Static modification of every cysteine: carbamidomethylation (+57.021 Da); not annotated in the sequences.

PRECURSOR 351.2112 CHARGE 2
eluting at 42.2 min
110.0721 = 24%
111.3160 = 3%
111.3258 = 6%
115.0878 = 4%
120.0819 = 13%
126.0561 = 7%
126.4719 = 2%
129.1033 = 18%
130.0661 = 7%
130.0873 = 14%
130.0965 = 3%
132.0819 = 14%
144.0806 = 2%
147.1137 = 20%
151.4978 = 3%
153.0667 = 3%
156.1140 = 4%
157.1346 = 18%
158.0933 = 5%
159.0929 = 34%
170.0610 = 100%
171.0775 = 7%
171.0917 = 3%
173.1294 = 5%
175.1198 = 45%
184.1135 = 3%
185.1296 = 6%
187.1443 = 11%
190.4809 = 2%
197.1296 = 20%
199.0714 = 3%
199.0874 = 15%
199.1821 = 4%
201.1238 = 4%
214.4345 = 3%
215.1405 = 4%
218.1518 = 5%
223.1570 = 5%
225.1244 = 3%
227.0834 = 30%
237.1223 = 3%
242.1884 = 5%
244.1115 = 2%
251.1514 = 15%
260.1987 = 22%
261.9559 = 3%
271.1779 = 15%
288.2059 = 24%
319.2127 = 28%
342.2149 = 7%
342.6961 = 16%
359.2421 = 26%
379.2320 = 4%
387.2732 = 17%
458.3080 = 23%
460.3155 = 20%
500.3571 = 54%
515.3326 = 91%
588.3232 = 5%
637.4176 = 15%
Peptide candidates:
1. WGVALR | 99%
Modifications: none | Elemental formula: C33H52N10O7 | Calculated mass: 700.4020 Da | Precursor mass error: +8.3 ppm | Backbone bonds with an ion: 5 of 5 | From protein: Pleckstrin homology domain-containing family H member 3 (PLEKHH3, Q7Z736) | Residues: 190-195 | Observed mass: 700.408 Da
Explained peaks: 158.0933 [y1-NH3], 159.0929 [W immonium], 175.1198 [y1], 244.1115 [b2], 271.1779 [y2-NH3], 288.2059 [y2], 342.2149 [y3-NH3], 342.6961 [precursor-NH3^2], 359.2421 [y3], 458.3080 [y4], 515.3326 [y5]

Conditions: organism=Homo sapiens. The sample was digested using trypsin. Ions fragmented via HCD.